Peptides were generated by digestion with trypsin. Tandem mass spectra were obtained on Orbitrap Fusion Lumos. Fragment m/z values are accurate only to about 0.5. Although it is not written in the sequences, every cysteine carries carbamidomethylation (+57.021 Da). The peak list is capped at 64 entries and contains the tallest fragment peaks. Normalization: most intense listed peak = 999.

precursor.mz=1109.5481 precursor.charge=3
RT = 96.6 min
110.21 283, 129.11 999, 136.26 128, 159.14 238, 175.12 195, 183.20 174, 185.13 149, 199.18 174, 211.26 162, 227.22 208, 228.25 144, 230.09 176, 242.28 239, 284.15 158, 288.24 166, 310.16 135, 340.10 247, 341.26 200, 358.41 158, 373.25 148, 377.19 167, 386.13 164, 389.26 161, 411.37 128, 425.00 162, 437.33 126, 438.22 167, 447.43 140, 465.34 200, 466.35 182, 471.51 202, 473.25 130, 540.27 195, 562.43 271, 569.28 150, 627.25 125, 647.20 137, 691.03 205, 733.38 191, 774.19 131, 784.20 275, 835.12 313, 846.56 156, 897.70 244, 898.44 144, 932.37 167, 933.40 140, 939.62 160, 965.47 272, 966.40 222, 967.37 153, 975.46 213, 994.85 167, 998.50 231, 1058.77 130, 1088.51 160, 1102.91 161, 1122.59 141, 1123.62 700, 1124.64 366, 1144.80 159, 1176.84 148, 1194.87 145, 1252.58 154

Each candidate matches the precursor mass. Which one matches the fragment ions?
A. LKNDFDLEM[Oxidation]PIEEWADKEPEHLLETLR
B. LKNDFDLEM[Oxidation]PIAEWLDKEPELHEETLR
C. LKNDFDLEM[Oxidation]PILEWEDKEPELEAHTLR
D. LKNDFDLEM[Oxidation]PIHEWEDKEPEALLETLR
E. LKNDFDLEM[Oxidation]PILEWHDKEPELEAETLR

B, LKNDFDLEM[Oxidation]PIAEWLDKEPELHEETLR. Ion types: b and y; matched: 13 for A, 20 for B, 14 for C, 13 for D and 13 for E.

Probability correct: 0.99
Peak assignments:
175.12  y1
288.24  y2
389.26  y3
647.20  y5
1123.62  y9
1252.58  y10
691.03  y11++
1176.84  y19++
242.28  b2
733.38  b6
846.56  b7
975.46  b8
1122.59  b9
1102.91  b18++ or y18++
110.21  immonium H
159.14  immonium W
1124.64  y9 M+1